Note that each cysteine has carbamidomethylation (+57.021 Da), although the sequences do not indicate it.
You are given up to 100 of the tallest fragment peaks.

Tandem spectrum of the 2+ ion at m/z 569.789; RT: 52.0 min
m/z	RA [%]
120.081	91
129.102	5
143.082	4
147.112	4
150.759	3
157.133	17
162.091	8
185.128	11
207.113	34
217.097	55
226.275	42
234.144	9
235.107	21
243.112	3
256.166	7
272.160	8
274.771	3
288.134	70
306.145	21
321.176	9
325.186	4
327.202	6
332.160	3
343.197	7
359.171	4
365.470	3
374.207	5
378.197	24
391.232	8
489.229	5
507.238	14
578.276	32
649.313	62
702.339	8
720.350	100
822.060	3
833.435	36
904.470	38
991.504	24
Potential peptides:
- FSALAAAEGSSK, 0.99
Elemental formula: C49H79N13O18 | Explained intensity: 89% | Cleavages seen: 11 of 11 | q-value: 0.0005 | Source protein: isoleucine--tRNA ligase (CHLRE_16g651750v5, A8J9F3) | Location: 314-325 | Protein's organism: Chlamydomonas reinhardtii | Residues whose order the peaks leave open: none
Matched peaks: 120.081 -> immonium F; 129.102 -> y1-H2O; 143.082 -> int. AA; 147.112 -> y1; 157.133 -> int. AL-CO; 185.128 -> int. AL; 207.113 -> a2; 217.097 -> b2-H2O; 234.144 -> y2; 235.107 -> b2; 256.166 -> int. ALA; 272.160 -> int. SAL; 288.134 -> b3-H2O; 306.145 -> b3; 321.176 -> y3; 327.202 -> int. ALAA; 343.197 -> int. SALA; 378.197 -> y4; 489.229 -> y5-H2O; 507.238 -> y5; 578.276 -> y6; 649.313 -> y7; 702.339 -> y8-H2O; 720.350 -> y8; 833.435 -> y9; 904.470 -> y10; 991.504 -> y11

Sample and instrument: Species listed for the study: Synechocystis sp. PCC 6803 and Chlamydomonas reinhardtii. Experimental condition: extract: co-immunoprecipitation eluate, in-gel trypsin digest. The enzyme used for digestion was trypsin. Fragmentation type: HCD.